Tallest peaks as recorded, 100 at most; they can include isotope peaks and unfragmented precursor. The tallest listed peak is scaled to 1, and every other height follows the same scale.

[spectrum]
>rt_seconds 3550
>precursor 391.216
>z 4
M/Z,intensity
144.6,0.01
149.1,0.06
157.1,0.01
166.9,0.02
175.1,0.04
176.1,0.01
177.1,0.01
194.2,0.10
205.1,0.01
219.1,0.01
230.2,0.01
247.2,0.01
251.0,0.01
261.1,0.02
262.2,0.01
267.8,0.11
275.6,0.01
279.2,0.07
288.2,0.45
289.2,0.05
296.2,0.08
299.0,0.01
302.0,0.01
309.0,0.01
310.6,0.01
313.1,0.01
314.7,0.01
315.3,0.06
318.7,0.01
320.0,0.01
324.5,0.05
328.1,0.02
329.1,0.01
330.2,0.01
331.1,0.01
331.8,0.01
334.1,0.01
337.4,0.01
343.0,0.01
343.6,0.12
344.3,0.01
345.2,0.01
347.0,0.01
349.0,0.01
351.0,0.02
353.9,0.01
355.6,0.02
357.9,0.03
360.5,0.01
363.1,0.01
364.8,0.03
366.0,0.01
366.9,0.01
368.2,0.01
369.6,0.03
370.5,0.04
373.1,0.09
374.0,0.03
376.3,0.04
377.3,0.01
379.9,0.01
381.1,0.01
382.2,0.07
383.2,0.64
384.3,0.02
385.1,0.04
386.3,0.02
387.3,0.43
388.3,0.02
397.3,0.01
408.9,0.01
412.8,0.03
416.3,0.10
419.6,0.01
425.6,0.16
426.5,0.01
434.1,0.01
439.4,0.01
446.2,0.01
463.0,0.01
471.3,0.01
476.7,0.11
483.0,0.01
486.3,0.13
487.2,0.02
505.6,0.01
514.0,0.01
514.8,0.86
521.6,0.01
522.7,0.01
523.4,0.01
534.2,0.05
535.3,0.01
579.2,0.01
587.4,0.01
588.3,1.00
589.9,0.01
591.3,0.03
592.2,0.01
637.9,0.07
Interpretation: [TMT6plex]-RDHEGFGFVLR (99%)
Modified residues: a TMT 6/10/11-plex tag on the N-terminus
Explained intensity: 62%
Backbone bonds with an ion: 6 of 10
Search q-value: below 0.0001
Protein's organism: Mus musculus
Ions assigned: y1+ (175.1), y2+ (288.2), y3+ (387.3), y4++ (267.8), y5+ (591.3), y5++ (296.2), y6++ (369.6), b5++ (412.8), b6++ (486.3), b7++ (514.8), b7+++ (343.6), b8++ (588.3), b9++ (637.9), b9+++ (425.6), y3+ isotope (388.3), y5+ isotope (592.2)

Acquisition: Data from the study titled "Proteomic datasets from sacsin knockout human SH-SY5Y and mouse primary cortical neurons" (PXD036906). The sample derives from Mus musculus. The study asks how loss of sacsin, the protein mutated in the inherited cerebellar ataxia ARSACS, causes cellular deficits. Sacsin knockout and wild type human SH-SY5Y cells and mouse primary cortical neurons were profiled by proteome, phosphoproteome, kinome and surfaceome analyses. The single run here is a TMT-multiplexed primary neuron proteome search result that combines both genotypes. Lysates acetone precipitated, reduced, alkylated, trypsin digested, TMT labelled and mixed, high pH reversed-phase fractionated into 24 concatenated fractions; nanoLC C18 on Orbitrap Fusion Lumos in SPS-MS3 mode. The digesting enzyme was trypsin. The fragments were produced by CID. Fragments were measured at unit resolution, so match them within 0.5 m/z.